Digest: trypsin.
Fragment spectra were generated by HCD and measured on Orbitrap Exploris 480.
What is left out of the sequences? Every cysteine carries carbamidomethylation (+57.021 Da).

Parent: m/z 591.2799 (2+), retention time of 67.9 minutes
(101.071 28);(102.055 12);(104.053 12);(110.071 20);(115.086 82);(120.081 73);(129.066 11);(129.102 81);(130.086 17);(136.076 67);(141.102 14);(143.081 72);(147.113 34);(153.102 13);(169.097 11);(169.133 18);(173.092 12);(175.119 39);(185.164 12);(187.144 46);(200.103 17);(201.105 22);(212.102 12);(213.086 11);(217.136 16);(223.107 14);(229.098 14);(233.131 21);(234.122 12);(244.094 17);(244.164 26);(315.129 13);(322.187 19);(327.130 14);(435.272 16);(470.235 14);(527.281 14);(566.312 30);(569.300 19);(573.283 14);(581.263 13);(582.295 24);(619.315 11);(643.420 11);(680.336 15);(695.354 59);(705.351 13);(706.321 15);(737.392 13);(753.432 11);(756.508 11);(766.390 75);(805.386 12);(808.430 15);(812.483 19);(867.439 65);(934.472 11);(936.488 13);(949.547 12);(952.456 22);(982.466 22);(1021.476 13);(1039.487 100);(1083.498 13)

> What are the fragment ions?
{"y1": 175.119, "y2": 322.187, "y3": 435.272, "y4": 566.312, "y5": 695.354, "y6": 766.390, "y7": 867.439, "y8": 982.466, "y9": 1039.487, "b2": 143.081, "b3": 200.103, "b4": 315.129, "y9-18": 1021.476, "a2": 115.086, "internal-AG-28": 101.071, "internal-AG": 129.066, "internal-TA": 173.092, "internal-AGD": 244.094, "E immonium": 102.055, "M immonium": 104.053, "F immonium": 120.081}

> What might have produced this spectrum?
AAGDTAEMLFR
Posterior probability: 90%

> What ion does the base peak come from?
The signal at m/z 1039.487 is annotated y9: the last 9 residues (GDTAEMLFR), charge 1+.

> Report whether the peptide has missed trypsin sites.
Zero missed sites.

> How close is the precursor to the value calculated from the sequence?
Error in ppm: -8.0 (calculated m/z 591.2846).

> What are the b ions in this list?
b2, b3 and b4.